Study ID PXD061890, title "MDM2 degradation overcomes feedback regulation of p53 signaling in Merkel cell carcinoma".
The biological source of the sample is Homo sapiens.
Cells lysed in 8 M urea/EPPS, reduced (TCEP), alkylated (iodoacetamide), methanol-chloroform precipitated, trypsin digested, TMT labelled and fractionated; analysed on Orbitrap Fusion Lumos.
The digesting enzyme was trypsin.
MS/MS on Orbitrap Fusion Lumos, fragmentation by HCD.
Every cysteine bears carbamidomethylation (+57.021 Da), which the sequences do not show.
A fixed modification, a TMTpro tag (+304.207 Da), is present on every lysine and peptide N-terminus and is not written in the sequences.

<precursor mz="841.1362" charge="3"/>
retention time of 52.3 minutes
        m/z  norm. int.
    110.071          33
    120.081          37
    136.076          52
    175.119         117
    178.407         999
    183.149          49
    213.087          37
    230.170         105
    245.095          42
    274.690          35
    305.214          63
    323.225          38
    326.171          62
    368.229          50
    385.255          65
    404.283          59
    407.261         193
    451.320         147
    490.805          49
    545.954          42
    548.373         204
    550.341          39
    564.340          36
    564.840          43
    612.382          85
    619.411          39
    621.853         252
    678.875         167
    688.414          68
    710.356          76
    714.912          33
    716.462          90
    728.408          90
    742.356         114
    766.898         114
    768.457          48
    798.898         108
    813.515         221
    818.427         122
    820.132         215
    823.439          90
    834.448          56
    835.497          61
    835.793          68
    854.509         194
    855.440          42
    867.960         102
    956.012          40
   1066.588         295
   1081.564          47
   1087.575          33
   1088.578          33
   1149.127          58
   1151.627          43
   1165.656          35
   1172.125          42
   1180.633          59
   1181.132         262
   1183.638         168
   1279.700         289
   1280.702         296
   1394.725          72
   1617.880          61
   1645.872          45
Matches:
1) KENFN(deam)NVPDLELNPIR (0.98)
Modifications: deamidation on N5; Monoisotopic mass: 2520.3833 Da; Precursor mass error: +1.4 ppm; Share of listed intensity explained: 34%; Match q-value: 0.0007; Precursor neutral mass: 2520.387 Da; Residues whose order the peaks leave open: K1-N3, P8-D9, L10-E11, L12-N13, P14-I15
Peak identities:
- 175.119: y1
- 385.255: y3
- 612.382: y5
- 854.509: y7
- 1066.588: y9
- 1165.656: y10
- 1279.700: y11
- 1394.725: y12
- 490.805: b3²⁺
- 564.340: b4²⁺
- 621.853: b5²⁺
- 678.875: b6²⁺
- 728.408: b7²⁺
- 834.448: b9²⁺
- 368.229: y3-NH3
- 326.171: PDL internal
- 120.081: F immonium
- 305.214: cleaved tag
- 564.840: b4²⁺ 13C
- 1280.702: y11 13C